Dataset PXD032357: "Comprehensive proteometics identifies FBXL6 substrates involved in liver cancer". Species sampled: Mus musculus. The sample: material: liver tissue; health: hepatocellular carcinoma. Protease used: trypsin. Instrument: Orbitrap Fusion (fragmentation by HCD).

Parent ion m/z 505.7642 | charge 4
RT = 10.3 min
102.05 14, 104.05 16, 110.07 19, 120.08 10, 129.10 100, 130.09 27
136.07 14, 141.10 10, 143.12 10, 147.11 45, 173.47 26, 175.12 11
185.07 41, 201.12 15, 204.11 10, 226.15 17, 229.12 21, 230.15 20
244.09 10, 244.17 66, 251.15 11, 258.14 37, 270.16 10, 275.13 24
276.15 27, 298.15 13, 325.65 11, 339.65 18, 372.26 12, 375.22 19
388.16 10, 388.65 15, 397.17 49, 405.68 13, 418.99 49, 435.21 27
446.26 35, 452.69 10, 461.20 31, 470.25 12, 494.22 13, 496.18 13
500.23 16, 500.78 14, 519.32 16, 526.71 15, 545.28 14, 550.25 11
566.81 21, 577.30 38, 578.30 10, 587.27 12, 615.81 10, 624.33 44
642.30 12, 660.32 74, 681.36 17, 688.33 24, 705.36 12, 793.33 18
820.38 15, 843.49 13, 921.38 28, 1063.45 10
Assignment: TKIDSDLDNEQK(gg)FKPK - 98%
Modified residues: a diglycine remnant of ubiquitin on K12 | Elemental formula: C87H142N24O31 | Calculated mass: 2019.0273 Da | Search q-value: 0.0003 | Observed mass: 2019.028 Da | Residues the ladder does not order: T1-K2, I3-S5, N9-K12
Peak assignments: 147.11 = y1; 244.17 = y2; 372.26 = y3; 519.32 = y4; 566.81 = y8++; 624.33 = y9++; 230.15 = b2; 545.28 = b5; 660.32 = b6; 129.10 = y1-H2O; 130.09 = y1-NH3; 226.15 = y2-H2O; 500.78 = y7-H2O++; 615.81 = y9-NH3++; 642.30 = b6-H2O; 102.05 = immonium E; 120.08 = immonium F